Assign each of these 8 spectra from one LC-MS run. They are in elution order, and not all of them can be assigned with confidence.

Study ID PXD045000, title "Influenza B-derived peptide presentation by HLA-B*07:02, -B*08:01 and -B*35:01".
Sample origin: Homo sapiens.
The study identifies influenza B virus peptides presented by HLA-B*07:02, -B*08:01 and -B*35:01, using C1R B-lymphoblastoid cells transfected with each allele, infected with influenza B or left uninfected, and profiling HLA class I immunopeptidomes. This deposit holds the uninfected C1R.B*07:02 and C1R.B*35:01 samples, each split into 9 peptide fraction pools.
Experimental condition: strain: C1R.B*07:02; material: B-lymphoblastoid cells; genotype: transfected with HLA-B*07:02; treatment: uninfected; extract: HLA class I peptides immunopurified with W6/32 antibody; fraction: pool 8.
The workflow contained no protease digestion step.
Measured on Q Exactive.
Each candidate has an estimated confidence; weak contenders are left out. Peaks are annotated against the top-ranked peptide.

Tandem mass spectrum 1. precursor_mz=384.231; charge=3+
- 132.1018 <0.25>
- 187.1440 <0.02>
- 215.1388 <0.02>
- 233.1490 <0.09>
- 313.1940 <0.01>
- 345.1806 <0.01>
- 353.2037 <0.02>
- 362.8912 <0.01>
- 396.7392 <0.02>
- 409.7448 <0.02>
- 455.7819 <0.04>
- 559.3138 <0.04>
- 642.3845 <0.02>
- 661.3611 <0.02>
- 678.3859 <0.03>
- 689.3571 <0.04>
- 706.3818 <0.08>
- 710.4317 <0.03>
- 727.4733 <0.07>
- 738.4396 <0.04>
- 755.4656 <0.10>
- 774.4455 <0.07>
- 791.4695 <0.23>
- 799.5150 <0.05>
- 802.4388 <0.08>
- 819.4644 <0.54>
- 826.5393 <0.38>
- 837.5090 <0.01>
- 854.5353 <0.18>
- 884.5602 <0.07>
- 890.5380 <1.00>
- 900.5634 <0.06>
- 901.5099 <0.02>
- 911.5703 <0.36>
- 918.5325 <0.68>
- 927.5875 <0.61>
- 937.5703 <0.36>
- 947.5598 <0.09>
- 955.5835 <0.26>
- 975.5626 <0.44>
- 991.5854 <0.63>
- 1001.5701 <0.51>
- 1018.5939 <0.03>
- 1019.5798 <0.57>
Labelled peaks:
m/z 132.10: y1 +L
m/z 233.15: y2 +T
m/z 559.31: b4
m/z 706.38: b5 +F
m/z 819.46: b6 +L
m/z 918.53: b7 +V
m/z 1019.58: b8 +T
m/z 215.14: y2-H2O
m/z 642.38: b5-CH4SO
m/z 689.36: b5-NH3
m/z 345.18: b5-NH3^2
m/z 755.47: b6-CH4SO
m/z 802.44: b6-NH3
m/z 854.54: b7-CH4SO
m/z 901.51: b7-NH3
m/z 955.58: b8-CH4SO
m/z 1001.57: b8-H2O
m/z 678.39: a5
m/z 791.47: a6
m/z 890.54: a7
m/z 991.59: a8
Rank 1: M(ox)VRRFLVTL [probable]
Theoretical neutral mass: 1149.6692 Da | Bond coverage: 5 of 8 | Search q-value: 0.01 | From protein: Tumor suppressor ARF (CDKN2A, Q8N726) | Residues: 1-9 | Observed mass: 1149.671 Da

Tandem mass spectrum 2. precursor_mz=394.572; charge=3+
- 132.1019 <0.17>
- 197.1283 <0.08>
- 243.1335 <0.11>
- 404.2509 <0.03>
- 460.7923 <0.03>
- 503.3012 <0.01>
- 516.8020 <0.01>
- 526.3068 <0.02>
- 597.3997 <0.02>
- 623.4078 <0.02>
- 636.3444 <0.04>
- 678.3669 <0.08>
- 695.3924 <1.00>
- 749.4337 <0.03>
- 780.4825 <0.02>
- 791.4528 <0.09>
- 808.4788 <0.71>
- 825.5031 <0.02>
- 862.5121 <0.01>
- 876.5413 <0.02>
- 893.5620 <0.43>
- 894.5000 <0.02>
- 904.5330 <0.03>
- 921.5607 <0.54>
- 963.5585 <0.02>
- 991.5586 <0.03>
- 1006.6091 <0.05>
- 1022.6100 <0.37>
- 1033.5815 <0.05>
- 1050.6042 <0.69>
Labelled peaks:
m/z 132.10: y1 +I
m/z 695.39: b6
m/z 808.48: b7 +L
m/z 921.56: b8 +I
m/z 1050.60: b9 +E
m/z 243.13: y2-H2O
m/z 678.37: b6-NH3
m/z 791.45: b7-NH3
m/z 904.53: b8-NH3
m/z 1033.58: b9-NH3
m/z 516.80: b9-H2O^2
m/z 780.48: a7
m/z 893.56: a8
m/z 1022.61: a9
Rank 1: RPRLGDLIEI [probable]
Theoretical neutral mass: 1180.6928 Da | Bond coverage: 4 of 9 | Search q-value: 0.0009 | From protein: Phospholipase A and acyltransferase 2 (PLAAT2, Q9NWW9) | Residues: 7-16 | Observed mass: 1180.694 Da

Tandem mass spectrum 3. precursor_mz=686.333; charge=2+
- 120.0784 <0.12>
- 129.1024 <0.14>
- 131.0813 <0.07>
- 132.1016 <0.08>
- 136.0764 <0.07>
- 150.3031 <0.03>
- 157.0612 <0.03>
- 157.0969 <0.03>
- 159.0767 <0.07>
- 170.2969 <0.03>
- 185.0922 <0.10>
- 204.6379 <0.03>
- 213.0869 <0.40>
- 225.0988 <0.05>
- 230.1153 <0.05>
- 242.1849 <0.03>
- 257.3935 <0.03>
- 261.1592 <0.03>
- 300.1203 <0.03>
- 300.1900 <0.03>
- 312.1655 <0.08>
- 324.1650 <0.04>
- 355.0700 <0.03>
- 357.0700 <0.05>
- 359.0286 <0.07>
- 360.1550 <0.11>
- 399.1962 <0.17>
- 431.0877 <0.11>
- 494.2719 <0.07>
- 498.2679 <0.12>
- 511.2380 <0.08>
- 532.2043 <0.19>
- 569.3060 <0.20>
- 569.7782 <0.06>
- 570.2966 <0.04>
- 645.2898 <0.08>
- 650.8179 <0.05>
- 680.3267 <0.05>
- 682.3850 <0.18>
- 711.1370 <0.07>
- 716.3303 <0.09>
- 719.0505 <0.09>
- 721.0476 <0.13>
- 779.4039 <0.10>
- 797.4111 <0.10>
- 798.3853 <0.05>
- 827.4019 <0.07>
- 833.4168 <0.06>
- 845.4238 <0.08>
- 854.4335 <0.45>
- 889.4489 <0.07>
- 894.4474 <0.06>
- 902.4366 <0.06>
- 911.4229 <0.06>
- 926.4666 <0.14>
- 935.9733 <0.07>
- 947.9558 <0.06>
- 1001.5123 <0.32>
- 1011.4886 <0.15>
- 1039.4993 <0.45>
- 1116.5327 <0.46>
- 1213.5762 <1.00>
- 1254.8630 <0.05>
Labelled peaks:
m/z 312.17: y3 +HVG
m/z 399.20: y4 +S
m/z 498.27: y5 +V
m/z 569.31: y6 +A
m/z 682.39: y7 +I
m/z 797.41: y8 +D
m/z 854.43: y9 +G
m/z 1001.51: y10 +F
m/z 1116.53: y11 +D
m/z 1213.58: y12 +P
m/z 650.82: y13^2 +S
m/z 159.08: b2 +AS
m/z 157.10: y2-H2O
m/z 779.40: y8-H2O
m/z 131.08: a2
m/z 185.09: internal SP
m/z 213.09: internal PD
m/z 225.10: internal SH
m/z 300.12: internal SPD
m/z 324.17: internal VSH
m/z 360.16: internal PDF
m/z 532.20: internal PDFGD
m/z 645.29: internal PDFGDI
m/z 120.08: Imm-F
Rank 1: ASPDFGDIAVSHVG [confident]
Theoretical neutral mass: 1370.6466 Da | Bond coverage: 11 of 13 | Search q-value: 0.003 | From protein: Soluble calcium-activated nucleotidase 1 (CANT1, Q8WVQ1) | Residues: 323-336 | Observed mass: 1370.651 Da

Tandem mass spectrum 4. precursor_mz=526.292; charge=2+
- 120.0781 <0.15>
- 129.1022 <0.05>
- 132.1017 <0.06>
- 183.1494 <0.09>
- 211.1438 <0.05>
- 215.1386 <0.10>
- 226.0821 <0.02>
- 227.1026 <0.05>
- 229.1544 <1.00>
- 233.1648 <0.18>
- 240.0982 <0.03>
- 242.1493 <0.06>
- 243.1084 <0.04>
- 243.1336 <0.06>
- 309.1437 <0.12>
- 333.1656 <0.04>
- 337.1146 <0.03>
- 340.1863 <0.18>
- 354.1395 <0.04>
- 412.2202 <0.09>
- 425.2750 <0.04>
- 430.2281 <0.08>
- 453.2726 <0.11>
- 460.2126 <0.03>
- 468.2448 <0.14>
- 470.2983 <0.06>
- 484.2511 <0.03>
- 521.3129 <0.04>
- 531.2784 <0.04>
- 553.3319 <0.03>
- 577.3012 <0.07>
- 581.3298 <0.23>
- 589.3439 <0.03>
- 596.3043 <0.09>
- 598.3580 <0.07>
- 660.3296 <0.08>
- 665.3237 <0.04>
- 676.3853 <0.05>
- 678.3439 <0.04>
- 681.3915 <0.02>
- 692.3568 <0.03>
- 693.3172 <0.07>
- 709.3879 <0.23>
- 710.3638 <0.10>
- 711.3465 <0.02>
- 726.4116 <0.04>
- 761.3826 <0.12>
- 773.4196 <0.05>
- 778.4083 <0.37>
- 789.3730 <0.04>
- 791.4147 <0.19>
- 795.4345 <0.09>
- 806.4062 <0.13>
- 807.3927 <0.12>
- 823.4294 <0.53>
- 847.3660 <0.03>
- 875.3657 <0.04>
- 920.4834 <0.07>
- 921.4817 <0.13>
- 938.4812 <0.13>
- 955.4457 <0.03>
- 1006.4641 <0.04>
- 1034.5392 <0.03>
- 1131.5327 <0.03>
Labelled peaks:
m/z 132.10: y1 +L
m/z 229.15: y2 +P
m/z 211.14: b2 +LP
m/z 340.19: b3 +E
m/z 453.27: b4 +L
m/z 581.33: b5 +Q
m/z 709.39: b6 +Q
m/z 823.43: b7 +N
m/z 920.48: b8 +P
m/z 692.36: b6-NH3
m/z 806.41: b7-NH3
m/z 183.15: a2
m/z 425.28: a4
m/z 553.33: a5
m/z 681.39: a6
m/z 795.43: a7
m/z 215.14: internal EL-CO
m/z 227.10: internal PE
m/z 242.15: internal LQ
m/z 243.11: internal QN
m/z 243.13: internal EL
m/z 468.24: internal PELQ
m/z 484.25: internal LQQN
m/z 596.30: internal PELQQ
Rank 1: LPELQQNPL [confident]
Theoretical neutral mass: 1050.5710 Da | Bond coverage: 7 of 8 | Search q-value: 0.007 | From protein: Calcineurin subunit B type 1 (PPP3R1, P63098) | Residues: 46-54 | Observed mass: 1050.569 Da

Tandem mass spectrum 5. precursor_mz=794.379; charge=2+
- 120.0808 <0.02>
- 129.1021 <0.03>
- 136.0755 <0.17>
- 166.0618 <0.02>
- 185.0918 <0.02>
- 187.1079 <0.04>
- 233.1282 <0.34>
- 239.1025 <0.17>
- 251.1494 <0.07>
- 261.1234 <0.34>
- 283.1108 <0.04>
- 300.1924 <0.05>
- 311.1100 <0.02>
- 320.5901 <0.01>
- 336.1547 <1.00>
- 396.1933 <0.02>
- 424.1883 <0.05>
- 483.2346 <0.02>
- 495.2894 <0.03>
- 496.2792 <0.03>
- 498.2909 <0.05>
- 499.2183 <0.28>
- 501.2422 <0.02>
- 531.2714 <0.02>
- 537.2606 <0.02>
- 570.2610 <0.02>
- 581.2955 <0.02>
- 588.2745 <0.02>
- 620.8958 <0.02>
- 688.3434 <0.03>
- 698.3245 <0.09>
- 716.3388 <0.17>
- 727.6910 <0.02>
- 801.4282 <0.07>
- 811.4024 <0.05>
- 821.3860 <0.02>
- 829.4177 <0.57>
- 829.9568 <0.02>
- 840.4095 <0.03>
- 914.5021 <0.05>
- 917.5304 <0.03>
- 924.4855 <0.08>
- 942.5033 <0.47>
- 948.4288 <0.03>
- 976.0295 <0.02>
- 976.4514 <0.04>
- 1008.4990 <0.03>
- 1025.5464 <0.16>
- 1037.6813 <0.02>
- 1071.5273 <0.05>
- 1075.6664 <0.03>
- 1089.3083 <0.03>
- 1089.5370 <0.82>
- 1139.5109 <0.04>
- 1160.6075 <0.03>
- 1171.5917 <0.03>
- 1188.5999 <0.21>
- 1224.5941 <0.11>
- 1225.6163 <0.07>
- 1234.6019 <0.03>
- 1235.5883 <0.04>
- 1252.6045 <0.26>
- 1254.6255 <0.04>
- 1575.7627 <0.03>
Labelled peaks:
m/z 239.10: y2 +YG
m/z 336.15: y3 +P
m/z 499.22: y4 +Y
m/z 251.15: b2 +IH
m/z 501.24: b4 +SY
m/z 588.27: b5 +S
m/z 716.34: b6 +Q
m/z 829.42: b7 +L
m/z 942.50: b8 +L
m/z 1089.54: b9 +M(ox)
m/z 1252.60: b10 +Y
m/z 483.23: b4-H2O
m/z 570.26: b5-H2O
m/z 698.32: b6-H2O
m/z 811.40: b7-H2O
m/z 924.49: b8-H2O
m/z 1071.53: b9-H2O
m/z 1188.60: b10-CH4SO
m/z 688.34: a6
m/z 801.43: a7
m/z 914.50: a8
m/z 233.13: internal YP-CO
m/z 261.12: internal YP
m/z 424.19: internal LM(ox)Y
m/z 136.08: Imm-Y
Rank 1: IHSYSQLLM(ox)YPYG [possible]; alternatively LHSYSQLLM(ox)YPYG [possible]
Observed mass: 1586.743 Da

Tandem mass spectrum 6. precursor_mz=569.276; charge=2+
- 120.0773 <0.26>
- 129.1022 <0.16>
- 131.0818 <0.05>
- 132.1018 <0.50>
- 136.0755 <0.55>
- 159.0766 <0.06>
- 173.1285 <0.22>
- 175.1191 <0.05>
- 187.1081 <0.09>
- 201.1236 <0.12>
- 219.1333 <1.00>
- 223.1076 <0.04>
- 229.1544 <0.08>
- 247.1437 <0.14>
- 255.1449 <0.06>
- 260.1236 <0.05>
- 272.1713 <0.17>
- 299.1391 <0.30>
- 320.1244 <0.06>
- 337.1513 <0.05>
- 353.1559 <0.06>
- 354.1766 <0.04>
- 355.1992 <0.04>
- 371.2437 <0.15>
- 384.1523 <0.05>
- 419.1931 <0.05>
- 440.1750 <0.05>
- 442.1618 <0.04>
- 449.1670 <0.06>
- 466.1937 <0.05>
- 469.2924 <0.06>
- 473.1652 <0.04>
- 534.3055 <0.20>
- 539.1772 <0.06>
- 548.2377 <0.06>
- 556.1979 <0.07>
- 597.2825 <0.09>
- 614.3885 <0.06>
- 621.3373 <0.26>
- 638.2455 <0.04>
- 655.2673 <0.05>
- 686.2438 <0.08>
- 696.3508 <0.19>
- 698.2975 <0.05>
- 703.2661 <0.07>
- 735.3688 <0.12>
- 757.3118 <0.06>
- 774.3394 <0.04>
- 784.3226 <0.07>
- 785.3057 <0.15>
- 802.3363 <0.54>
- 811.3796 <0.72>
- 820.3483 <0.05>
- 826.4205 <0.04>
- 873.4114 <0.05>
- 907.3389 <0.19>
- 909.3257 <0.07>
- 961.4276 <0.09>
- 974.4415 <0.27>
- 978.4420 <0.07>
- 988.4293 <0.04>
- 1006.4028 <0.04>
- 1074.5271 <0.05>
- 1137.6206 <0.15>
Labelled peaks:
m/z 132.10: y1 +L
m/z 219.13: y2 +S
m/z 247.14: b2 +VF
m/z 419.19: b4 +GD
m/z 548.24: b5 +E
m/z 820.35: b8 +NGT
m/z 201.12: y2-H2O
m/z 802.34: b8-H2O
m/z 988.43: b10-H2O
m/z 320.12: internal FGD
m/z 449.17: internal FGDE
Rank 1: VFGDENGTVSL [confident]
Theoretical neutral mass: 1136.5350 Da | Bond coverage: 6 of 10 | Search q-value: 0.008 | From protein: Methylosome protein WDR77 (WDR77, Q9BQA1) | Residues: 229-239 | Observed mass: 1136.537 Da

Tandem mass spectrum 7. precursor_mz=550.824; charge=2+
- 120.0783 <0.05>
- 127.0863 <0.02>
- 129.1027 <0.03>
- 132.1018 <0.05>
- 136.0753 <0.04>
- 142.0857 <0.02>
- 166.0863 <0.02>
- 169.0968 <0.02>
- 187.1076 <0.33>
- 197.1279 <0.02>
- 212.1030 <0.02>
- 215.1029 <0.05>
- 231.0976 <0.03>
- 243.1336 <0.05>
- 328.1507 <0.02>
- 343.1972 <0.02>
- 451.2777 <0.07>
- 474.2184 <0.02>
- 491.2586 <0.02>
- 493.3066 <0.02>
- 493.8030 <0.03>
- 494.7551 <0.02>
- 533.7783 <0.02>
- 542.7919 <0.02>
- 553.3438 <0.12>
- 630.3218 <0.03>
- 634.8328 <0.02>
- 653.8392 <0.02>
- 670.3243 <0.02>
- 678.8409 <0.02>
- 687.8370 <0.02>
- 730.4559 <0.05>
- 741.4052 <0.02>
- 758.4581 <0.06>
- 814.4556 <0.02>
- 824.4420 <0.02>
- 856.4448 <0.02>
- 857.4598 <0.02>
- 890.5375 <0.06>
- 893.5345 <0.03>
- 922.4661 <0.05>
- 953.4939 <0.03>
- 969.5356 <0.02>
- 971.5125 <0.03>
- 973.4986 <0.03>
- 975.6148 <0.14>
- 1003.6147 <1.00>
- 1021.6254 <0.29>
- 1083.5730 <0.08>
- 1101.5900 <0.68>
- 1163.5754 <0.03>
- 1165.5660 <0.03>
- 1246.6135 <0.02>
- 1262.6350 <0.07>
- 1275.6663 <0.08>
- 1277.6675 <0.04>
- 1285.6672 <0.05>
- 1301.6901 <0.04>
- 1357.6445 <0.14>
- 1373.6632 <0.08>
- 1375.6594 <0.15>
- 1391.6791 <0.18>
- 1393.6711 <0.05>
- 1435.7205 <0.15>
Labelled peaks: -
Rank 1: unknown
Observed mass: 1099.633 Da

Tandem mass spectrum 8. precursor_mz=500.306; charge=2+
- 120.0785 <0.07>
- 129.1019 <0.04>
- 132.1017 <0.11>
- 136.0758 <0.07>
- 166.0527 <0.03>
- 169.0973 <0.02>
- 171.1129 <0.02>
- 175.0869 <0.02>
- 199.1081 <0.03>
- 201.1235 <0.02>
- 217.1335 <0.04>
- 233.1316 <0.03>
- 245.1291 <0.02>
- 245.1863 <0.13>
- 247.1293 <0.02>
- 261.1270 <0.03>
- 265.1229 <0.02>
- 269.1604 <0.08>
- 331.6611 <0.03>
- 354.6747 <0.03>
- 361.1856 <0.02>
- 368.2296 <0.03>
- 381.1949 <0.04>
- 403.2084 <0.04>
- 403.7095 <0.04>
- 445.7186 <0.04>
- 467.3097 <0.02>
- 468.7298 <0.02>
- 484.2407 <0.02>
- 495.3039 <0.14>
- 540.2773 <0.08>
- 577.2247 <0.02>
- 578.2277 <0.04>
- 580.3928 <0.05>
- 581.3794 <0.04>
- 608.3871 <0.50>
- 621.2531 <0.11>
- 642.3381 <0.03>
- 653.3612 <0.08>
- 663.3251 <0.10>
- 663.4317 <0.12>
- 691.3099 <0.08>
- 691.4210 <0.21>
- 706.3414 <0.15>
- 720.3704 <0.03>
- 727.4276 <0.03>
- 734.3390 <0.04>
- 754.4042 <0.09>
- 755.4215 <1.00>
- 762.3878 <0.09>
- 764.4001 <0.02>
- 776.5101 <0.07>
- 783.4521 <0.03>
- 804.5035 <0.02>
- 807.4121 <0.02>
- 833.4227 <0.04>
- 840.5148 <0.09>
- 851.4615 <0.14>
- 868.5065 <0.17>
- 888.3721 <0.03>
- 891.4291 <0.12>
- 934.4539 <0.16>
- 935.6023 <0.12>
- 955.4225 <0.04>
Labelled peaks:
m/z 132.10: y1 +L
m/z 245.19: y2 +L
m/z 495.30: b5
m/z 608.39: b6 +L
m/z 755.42: b7 +M(ox)
m/z 868.51: b8 +L
m/z 691.42: b7-CH4SO
m/z 804.50: b8-CH4SO
m/z 467.31: a5
m/z 580.39: a6
m/z 727.43: a7
m/z 840.51: a8
Rank 1: RPAGLLM(ox)LL [probable]
Theoretical neutral mass: 998.5947 Da | Bond coverage: 4 of 8 | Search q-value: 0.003 | From protein: Lymphocyte antigen 75 (LY75, O60449) | Residues: 10-18 | Observed mass: 998.597 Da